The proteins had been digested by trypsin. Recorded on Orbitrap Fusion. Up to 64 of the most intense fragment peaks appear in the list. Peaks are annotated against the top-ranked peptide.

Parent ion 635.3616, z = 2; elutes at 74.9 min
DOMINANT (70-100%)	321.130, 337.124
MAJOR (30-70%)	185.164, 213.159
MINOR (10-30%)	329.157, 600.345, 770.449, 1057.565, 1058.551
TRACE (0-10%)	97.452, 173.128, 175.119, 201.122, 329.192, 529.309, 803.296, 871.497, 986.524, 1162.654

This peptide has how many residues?
A total of 13 residues.

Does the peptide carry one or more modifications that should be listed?
No reportable modification.

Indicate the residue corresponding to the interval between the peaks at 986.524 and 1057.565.
The gap equals 71.041 and corresponds to alanine (A), which has a residue mass of 71.037.

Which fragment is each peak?
185.164: a2, 213.159: b2, 1057.565: y11, 600.345: y6, 770.449: y8, 871.497: y9, 329.192: y3, 986.524: y10, 173.128: internal-LS-CO, 529.309: y5, 201.122: internal-LS, 175.119: y1

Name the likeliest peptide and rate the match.
LVADTGIALSPGR
Reliability: 99%
Lower-ranked matches: none in contention

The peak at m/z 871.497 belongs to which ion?
That's y9 at m/z 871.497, in other words the last 9 residues (TGIALSPGR), charge 1+.